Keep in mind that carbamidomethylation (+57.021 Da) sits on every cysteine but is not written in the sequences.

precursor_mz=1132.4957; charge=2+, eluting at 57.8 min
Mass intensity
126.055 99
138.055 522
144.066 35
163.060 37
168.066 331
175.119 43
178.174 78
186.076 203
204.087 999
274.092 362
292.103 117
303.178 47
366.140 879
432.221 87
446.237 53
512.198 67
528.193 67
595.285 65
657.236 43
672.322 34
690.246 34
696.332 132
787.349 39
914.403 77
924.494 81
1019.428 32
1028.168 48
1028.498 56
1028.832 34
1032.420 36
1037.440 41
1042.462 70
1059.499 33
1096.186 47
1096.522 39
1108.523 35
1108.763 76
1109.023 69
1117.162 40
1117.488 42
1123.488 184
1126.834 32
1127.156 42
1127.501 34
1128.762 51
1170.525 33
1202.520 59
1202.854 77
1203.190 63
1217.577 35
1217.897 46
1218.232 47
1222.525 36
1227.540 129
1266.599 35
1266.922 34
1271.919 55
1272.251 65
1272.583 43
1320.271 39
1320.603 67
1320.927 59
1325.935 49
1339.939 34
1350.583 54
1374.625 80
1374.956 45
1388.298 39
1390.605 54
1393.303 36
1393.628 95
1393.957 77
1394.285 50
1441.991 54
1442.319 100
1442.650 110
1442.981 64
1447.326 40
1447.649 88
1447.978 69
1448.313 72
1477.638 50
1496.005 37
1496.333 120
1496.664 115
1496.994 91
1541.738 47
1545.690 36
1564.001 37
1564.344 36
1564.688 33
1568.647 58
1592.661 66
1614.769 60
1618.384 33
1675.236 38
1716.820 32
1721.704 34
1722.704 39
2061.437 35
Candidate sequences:
1. TVNDLEDSYGQQW[Dioxidation]TYEQR 90%
Mods: dioxidation on W13; Precursor error: +4.6 ppm; Neutral mass: 2262.977 Da; Residues whose order the peaks leave open: T1-L5
Assigned peaks:
1123.488: parent-H2O++
696.332: y5
1227.540: y9
432.221: y3
914.403: y6
1042.462: y7
1592.661: y12
595.285: y4
1568.647: b13
1350.583: b12
1390.605: y10
1477.638: y11
303.178: y2
175.119: y1
1037.440: b9
787.349: b7
1722.704: y13 isotope
1222.525: b11
672.322: b6
1721.704: y13
1170.525: y8
1019.428: b9-H2O

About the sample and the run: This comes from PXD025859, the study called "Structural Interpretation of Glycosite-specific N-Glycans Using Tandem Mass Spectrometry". The digesting enzyme was trypsin. The mass spectrometer used was Orbitrap Fusion Lumos, with HCD as the fragmentation method.